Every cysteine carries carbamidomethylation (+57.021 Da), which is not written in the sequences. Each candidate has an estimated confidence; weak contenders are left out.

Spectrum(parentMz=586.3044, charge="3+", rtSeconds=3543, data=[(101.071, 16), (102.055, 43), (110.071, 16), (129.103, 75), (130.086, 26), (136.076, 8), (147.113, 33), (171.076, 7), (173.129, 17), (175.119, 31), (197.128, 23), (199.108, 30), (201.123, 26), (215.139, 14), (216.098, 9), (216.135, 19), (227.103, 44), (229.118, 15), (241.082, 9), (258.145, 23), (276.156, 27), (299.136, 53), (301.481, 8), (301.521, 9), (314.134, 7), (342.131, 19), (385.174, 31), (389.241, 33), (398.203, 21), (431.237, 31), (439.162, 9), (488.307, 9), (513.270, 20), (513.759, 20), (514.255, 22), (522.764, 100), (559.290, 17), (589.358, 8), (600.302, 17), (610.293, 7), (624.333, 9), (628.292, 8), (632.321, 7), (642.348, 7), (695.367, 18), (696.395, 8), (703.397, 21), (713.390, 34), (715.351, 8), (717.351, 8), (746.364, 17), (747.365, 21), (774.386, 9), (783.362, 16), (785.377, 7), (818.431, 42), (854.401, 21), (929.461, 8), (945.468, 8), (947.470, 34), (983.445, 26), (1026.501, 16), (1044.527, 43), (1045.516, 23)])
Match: ISKPESAPEDNTVIEK (prob. 0.99)
Molecular formula: C75H125N19O29
Calculated mass: 1755.8891 Da
Precursor error: +1.3 ppm
Bond coverage: 11 of 15
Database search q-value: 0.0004
Source protein: CH033 (A0A8V0Z8C1)
Position in protein: 101-116
Precursor neutral mass: 1755.891 Da
Annotated peaks: 147.11 y1, 276.16 y2, 389.24 y3, 488.31 y4, 589.36 y5, 703.40 y6, 818.43 y7, 947.47 y8, 1044.53 y9, 522.76 y9(2+), 201.12 b2, 642.35 b6, 713.39 b7, 129.10 y1-H2O, 130.09 y1-NH3, 258.15 y2-H2O, 929.46 y8-H2O, 1026.50 y9-H2O, 513.76 y9-H2O(2+), 514.26 y9-NH3(2+), 624.33 b6-H2O, 695.37 b7-H2O, 173.13 a2, 199.11 PE-CO internal, 216.10 NT internal, 216.14 SK internal, 227.10 PE internal, 314.13 PES internal, 342.13 PED internal, 385.17 PESA internal, 102.06 immonium E

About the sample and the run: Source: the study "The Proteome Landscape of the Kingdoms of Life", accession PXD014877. Protease used: trypsin. MS2 spectra: HCD, acquired on Q Exactive.